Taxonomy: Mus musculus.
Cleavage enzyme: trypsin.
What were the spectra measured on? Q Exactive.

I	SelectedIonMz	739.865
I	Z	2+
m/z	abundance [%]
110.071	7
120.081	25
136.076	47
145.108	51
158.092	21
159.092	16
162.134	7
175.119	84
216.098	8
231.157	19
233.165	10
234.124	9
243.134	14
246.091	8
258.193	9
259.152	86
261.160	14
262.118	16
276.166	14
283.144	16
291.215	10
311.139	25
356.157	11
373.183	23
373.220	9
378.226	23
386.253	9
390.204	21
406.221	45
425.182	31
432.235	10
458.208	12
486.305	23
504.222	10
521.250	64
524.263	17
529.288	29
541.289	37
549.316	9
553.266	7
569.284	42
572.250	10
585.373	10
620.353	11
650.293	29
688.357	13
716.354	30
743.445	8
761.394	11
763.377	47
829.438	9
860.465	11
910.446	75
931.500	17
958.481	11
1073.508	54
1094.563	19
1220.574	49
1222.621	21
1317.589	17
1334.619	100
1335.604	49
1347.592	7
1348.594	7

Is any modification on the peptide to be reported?
Yes. The peptide carries the following: an iTRAQ 4-plex tag on the N-terminus.

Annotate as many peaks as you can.
175.12: y1 | 276.17: y2 | 521.25: y4 | 650.29: y5 | 763.38: y6 | 910.45: y7 | 1073.51: y8 | 1220.57: y9 | 259.15: b1 | 406.22: b2 | 569.28: b3 | 716.35: b4 | 829.44: b5 | 958.48: b6 | 158.09: y1-NH3 | 373.18: y3-NH3 | 504.22: y4-NH3 | 231.16: a1 | 378.23: a2 | 541.29: a3 | 688.36: a4 | 216.10: internal NT | 233.17: internal FL-CO | 243.13: internal LE | 246.09: internal MN | 261.16: internal FL | 283.14: internal FY-CO | 311.14: internal FY | 390.20: internal FLE | 458.21: internal FYF | 553.27: internal YFLE | 120.08: F immonium | 136.08: Y immonium | 145.11: whole tag

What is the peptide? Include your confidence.
1) [iTRAQ4plex]-NFYFLEMNTR, confident